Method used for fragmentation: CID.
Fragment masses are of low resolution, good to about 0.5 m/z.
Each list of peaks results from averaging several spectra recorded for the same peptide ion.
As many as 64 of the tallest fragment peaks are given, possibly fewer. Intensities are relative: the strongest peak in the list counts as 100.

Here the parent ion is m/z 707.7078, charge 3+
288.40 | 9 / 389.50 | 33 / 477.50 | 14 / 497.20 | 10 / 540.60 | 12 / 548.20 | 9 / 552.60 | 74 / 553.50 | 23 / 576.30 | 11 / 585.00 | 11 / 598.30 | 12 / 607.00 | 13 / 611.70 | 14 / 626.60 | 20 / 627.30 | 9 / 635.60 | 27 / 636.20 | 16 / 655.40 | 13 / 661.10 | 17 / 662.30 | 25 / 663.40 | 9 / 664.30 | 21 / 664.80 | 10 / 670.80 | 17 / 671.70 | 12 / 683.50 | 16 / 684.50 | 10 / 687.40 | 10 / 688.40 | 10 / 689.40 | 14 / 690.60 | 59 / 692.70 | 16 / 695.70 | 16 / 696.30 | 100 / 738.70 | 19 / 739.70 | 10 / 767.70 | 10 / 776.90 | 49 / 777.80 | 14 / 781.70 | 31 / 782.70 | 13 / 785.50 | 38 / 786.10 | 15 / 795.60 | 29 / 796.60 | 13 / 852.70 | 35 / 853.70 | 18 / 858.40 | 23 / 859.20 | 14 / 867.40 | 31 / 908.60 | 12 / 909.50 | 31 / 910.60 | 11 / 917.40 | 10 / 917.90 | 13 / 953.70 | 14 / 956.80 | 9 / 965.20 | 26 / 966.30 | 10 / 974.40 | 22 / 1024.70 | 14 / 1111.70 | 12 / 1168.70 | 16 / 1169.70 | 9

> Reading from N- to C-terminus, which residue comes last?
Arginine [R].

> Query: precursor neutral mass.
The neutral mass is 2120.102 Da, from (m/z − 1.00728) × 3.

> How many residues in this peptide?
Number of residues: 19.

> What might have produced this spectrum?
- VRELLGLATGSDNGWYTLR | confident, 99%

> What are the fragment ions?
288.40 is y_2, 389.50 is y_3, 477.50 is b_9^2, 540.60 is b_11-H2O^2, 552.60 is y_4, 553.50 is y_4 iso1, 585.00 is y_10^2, 607.00 is b_12^2, 611.70 is b_5, 635.60 is y_11^2, 664.30 is b_13^2, 692.70 is b_14^2, 738.70 is y_5, 739.70 is y_5 iso1, 781.70 is b_7, 782.70 is b_7 iso1, 785.50 is b_15^2, 795.60 is y_6, 796.60 is y_6 iso1, 852.70 is b_8, 853.70 is b_8 iso1, 867.40 is b_16^2, 909.50 is y_7, 910.60 is y_7 iso1, 917.90 is b_17^2, 953.70 is b_9, 974.40 is b_18^2, 1024.70 is y_8, 1111.70 is y_9, 1168.70 is y_10, 1169.70 is y_10 iso1

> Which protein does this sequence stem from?
Ribosomal protein S12 methylthiotransferase accessory factor YcaO (ycaO, P75838), residues 445 to 463.

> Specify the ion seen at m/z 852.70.
The ion b_8 gives the peak at m/z 852.70; it corresponds to the first 8 residues (VRELLGLA), charge 1+.

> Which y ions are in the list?
y2, y3, y4, y5, y6, y7, y8, y9, y10 and y11.

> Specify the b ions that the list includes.
b5, b7, b8, b9, b12, b13, b14, b15, b16, b17 and b18.